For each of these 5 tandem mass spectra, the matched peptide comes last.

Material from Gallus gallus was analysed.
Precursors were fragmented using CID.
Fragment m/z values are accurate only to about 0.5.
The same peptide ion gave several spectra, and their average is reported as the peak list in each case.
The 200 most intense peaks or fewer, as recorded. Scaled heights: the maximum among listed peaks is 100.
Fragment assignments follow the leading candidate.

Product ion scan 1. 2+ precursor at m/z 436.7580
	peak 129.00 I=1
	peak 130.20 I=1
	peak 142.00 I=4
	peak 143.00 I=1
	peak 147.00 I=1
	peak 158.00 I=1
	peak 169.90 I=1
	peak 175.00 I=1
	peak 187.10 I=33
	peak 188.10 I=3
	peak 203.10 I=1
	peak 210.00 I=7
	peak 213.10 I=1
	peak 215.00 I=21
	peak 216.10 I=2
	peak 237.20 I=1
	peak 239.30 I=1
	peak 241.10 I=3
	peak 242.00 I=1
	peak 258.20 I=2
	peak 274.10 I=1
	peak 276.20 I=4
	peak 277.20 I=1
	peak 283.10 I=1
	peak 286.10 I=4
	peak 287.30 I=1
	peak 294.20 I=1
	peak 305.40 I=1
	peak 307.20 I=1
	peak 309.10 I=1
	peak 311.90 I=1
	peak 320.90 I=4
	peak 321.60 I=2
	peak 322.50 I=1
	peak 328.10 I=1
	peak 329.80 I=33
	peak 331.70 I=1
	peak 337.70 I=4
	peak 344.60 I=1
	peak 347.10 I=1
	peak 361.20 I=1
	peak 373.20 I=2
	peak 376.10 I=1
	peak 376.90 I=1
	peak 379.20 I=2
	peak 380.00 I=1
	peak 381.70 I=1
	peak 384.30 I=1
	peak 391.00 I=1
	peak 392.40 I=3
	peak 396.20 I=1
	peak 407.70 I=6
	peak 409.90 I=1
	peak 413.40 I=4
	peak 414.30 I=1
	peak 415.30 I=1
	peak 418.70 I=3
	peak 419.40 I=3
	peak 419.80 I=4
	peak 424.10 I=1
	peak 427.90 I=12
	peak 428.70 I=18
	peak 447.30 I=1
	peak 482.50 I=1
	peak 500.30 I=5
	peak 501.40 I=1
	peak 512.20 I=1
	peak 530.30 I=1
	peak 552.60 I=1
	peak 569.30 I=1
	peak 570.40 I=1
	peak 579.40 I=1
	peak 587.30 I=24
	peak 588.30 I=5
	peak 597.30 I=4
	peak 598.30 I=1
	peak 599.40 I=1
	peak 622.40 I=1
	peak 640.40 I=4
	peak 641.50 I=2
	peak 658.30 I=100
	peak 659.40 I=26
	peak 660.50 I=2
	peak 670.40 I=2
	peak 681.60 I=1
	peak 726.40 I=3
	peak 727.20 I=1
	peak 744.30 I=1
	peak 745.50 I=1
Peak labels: y2 (276.20) | y5 (587.30) | y6 (658.30) | y6^2+ (329.80) | b2 (215.00) | b3 (286.10) | b5 (500.30) | b6 (597.30) | b7 (726.40) | y6-H2O (640.40) | a2 (187.10) | prec-H2O^2+ (427.90) | prec-NH3^2+ (428.70) | b5 M+1 (501.40) | y5 M+1 (588.30) | b6 M+1 (598.30) | y6-H2O M+1 (641.50) | y6 M+1 (659.40)
Candidate sequences:
- LTATLPEK: 98%
Monoisotopic mass: 871.5015 Da
Share of listed intensity explained: 76%

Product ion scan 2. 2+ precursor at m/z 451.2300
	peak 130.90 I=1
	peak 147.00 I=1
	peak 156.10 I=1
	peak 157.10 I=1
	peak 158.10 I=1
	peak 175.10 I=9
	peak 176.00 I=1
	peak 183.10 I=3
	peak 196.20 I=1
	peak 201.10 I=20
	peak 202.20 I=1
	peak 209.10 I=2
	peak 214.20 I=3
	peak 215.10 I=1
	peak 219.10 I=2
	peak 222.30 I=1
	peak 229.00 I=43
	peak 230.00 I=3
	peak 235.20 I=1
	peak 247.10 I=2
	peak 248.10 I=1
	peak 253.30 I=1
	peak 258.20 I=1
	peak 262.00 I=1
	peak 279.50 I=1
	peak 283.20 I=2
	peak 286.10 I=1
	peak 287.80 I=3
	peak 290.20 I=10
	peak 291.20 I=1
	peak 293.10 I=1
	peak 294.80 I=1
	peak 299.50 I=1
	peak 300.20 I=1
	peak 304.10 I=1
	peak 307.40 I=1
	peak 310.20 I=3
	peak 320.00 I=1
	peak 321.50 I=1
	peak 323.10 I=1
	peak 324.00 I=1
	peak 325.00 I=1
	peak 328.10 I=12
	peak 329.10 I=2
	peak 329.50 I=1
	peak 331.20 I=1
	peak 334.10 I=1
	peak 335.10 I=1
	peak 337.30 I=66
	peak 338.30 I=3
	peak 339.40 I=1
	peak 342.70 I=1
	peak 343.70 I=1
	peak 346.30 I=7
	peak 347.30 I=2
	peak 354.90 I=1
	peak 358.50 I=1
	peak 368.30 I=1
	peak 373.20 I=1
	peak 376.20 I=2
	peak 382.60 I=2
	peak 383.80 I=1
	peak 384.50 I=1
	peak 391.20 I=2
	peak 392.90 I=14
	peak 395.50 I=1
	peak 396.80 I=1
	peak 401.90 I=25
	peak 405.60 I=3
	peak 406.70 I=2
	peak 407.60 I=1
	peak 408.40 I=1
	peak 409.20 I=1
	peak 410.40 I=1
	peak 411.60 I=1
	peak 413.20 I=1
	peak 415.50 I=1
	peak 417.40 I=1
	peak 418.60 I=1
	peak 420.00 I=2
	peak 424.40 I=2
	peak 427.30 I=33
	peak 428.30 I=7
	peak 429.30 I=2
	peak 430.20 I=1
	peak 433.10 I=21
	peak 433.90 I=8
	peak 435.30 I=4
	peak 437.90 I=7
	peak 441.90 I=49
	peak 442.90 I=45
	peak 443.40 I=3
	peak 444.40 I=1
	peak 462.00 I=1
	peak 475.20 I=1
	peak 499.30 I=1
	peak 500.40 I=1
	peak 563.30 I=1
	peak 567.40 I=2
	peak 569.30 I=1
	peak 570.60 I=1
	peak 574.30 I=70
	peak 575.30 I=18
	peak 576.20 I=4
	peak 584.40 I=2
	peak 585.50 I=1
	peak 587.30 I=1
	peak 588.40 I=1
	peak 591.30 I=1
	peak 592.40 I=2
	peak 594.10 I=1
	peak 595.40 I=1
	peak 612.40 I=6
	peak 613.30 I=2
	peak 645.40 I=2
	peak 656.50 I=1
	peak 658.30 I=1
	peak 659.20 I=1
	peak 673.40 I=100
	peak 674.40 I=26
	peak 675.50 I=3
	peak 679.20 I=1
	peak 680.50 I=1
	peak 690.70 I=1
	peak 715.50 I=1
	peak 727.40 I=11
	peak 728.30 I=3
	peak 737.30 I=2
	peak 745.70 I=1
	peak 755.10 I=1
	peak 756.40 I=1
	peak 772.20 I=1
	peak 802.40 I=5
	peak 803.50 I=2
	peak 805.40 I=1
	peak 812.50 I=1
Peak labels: y1 (175.10) | y2 (290.20) | y3 (427.30) | y4 (574.30) | y4^2+ (287.80) | y5 (673.40) | y5^2+ (337.30) | y6 (802.40) | y6^2+ (401.90) | b2 (229.00) | b3 (328.10) | b5 (612.40) | b6 (727.40) | y6-H2O^2+ (392.90) | b3-H2O (310.20) | a2 (201.10) | a5 (584.40) | prec-H2O^2+ (441.90) | y3 M+1 (428.30) | y4 M+1 (575.30) | b5 M+1 (613.30) | y5 M+1 (674.40) | b6 M+1 (728.30) | y6 M+1 (803.50)
Candidate sequences:
- VEVFHDR: 99%
Monoisotopic mass: 900.4454 Da
Share of listed intensity explained: 71%

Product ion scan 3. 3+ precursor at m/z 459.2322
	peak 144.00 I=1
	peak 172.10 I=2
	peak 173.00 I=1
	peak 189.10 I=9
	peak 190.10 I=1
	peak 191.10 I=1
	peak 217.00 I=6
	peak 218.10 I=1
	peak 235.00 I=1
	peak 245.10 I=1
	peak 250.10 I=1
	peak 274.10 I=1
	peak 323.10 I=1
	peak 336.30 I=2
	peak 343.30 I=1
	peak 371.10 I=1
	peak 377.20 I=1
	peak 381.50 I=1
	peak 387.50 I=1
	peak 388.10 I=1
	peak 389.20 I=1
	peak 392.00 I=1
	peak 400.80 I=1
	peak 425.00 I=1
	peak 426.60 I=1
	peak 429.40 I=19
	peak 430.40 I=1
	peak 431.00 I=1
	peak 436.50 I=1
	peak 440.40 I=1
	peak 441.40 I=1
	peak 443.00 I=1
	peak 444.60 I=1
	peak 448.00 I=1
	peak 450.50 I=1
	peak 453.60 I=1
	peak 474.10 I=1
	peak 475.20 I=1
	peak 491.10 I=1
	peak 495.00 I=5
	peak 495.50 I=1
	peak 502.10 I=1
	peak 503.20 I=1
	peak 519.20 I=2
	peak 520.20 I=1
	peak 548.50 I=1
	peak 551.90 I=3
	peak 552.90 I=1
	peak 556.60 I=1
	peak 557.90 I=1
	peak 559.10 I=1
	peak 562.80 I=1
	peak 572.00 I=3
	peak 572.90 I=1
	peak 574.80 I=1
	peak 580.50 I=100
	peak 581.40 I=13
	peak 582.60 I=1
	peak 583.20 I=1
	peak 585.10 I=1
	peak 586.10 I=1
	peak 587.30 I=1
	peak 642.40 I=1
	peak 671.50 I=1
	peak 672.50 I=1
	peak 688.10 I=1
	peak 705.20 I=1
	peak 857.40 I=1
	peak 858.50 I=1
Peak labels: y6^2+ (336.30) | y8^2+ (429.40) | y9^2+ (495.00) | y10^2+ (551.90) | y11^2+ (580.50) | b2 (217.00) | b5 (519.20) | a2 (189.10) | b5 M+1 (520.20)
Candidate sequences:
- CIGNMGEPASLKR: 99%
Monoisotopic mass: 1374.6748 Da
Share of listed intensity explained: 74%
Protein match: Vitellogenin-2 (VTG2, P02845)

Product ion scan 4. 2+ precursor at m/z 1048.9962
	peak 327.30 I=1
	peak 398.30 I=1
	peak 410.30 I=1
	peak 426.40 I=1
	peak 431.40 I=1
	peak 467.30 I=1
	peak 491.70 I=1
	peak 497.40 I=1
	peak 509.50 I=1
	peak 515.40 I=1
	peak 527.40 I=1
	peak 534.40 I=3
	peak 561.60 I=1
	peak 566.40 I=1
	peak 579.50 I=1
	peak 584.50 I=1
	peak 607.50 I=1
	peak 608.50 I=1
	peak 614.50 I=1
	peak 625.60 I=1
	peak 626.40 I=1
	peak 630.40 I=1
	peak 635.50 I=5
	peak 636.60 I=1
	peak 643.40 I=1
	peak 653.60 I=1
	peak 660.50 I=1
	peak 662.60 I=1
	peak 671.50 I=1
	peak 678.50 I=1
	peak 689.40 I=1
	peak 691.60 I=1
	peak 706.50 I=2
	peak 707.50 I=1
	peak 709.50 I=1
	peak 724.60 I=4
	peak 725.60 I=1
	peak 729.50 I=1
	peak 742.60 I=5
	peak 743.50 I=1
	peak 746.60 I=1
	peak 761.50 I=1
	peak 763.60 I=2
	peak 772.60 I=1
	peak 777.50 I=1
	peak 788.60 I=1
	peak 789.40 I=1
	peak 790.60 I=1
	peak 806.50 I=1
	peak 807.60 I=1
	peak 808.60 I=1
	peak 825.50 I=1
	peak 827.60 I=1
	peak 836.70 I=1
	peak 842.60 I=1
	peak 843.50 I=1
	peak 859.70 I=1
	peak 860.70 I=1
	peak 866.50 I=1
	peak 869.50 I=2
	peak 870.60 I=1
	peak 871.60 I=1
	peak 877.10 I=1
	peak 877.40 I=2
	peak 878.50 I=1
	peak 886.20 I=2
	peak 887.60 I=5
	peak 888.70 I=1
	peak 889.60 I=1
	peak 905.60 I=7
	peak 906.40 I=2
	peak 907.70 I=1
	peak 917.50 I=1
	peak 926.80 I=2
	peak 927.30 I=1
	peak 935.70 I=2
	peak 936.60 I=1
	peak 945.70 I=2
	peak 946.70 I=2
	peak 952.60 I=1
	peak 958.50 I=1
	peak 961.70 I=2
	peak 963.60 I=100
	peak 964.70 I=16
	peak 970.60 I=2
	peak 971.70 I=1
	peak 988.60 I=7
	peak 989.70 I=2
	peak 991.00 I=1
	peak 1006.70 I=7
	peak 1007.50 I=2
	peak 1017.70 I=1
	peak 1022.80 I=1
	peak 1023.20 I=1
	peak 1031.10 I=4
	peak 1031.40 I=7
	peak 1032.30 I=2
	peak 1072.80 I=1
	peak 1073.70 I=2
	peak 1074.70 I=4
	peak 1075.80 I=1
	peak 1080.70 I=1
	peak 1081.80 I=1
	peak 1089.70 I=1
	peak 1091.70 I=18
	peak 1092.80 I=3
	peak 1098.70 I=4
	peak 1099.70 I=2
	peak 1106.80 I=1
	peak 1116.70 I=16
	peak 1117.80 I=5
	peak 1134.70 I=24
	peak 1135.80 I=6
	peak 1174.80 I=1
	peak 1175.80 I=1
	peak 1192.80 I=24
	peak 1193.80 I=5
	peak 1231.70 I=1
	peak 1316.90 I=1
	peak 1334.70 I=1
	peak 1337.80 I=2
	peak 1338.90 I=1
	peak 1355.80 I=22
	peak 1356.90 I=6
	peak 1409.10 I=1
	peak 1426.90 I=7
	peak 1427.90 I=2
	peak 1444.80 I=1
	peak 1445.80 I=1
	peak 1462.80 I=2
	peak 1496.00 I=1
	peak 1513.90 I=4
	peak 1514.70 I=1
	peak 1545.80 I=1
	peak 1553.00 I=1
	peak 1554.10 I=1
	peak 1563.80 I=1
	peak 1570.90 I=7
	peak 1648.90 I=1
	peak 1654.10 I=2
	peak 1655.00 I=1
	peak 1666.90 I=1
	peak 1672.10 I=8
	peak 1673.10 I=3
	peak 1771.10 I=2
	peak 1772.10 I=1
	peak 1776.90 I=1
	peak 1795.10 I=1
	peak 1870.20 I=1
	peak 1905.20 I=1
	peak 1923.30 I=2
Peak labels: y4 (534.40) | y5 (635.50) | y6 (763.60) | y8 (963.60) | y9 (1091.70) | y10 (1192.80) | y11 (1355.80) | y12 (1426.90) | y13 (1513.90) | y14 (1570.90) | y16^2+ (886.20) | y17^2+ (935.70) | b8 (742.60) | b9 (905.60) | b10 (1006.70) | b11 (1134.70) | b14 (1462.80) | y8-H2O (945.70) | y9-NH3 (1074.70) | y11-H2O (1337.80) | b8-H2O (724.60) | b9-H2O (887.60) | b10-H2O (988.60) | b11-H2O (1116.70) | y5 M+1 (636.60) | b8 M+1 (743.50) | b9 M+1 (906.40) | y8 M+1 (964.70) | y9-NH3 M+1 (1075.80) | y9 M+1 (1092.80) | b11 M+1 (1135.80) | y10 M+1 (1193.80) | y11-H2O M+1 (1338.90) | y11 M+1 (1356.90) | y12 M+1 (1427.90)
Candidate sequences:
- VQVVTGSAYTQPCQTCQQR: 99%
Monoisotopic mass: 2095.9779 Da
Share of listed intensity explained: 71%
Protein match: Vitellogenin-1 (VTG1, P87498)

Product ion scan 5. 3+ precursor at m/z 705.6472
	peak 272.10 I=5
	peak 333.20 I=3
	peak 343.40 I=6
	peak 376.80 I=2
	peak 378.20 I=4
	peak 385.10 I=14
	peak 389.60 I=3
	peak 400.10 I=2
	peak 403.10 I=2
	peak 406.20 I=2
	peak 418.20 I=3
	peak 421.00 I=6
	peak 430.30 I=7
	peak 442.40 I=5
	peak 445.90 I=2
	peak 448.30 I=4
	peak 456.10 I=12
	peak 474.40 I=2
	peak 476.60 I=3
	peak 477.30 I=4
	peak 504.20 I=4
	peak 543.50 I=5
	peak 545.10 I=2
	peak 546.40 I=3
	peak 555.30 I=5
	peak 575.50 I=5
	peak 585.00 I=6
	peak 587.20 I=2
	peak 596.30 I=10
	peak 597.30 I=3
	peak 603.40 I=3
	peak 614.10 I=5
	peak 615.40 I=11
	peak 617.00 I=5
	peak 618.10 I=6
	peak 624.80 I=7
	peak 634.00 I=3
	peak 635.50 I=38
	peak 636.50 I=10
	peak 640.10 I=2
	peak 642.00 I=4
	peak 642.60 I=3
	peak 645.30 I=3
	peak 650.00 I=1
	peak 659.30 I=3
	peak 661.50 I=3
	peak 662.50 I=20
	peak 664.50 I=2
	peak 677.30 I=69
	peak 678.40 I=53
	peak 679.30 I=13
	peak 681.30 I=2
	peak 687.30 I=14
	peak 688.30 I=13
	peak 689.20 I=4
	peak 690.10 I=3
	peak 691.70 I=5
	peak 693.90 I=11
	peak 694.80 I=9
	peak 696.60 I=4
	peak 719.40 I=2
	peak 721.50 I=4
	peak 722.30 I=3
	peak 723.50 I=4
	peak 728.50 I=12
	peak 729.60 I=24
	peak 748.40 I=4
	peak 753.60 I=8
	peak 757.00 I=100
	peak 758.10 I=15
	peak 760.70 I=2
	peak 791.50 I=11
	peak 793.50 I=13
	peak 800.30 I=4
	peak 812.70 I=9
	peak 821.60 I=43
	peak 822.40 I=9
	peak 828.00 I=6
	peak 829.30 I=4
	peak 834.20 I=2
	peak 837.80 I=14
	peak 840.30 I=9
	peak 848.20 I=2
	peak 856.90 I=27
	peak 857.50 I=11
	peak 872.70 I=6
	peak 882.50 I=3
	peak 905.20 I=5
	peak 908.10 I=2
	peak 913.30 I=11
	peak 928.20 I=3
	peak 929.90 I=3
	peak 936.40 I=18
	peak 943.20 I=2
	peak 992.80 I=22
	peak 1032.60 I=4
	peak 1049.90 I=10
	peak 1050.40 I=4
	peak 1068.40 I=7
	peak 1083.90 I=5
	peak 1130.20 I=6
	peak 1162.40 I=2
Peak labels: y7 (840.30) | y9 (1068.40) | y11^2+ (635.50) | y12^2+ (728.50) | y13^2+ (757.00) | y14^2+ (821.60) | y15^2+ (856.90) | y16^2+ (913.30) | b10 (1162.40) | y8-NH3 (936.40) | b2-H2O (272.10) | b3-H2O (385.10) | b4-H2O (456.10)
Candidate sequences:
- EC(+57.02)LAEGWSNDIPHC(+57.02)EVAK: 99%
Monoisotopic mass: 2113.9197 Da
Share of listed intensity explained: 32%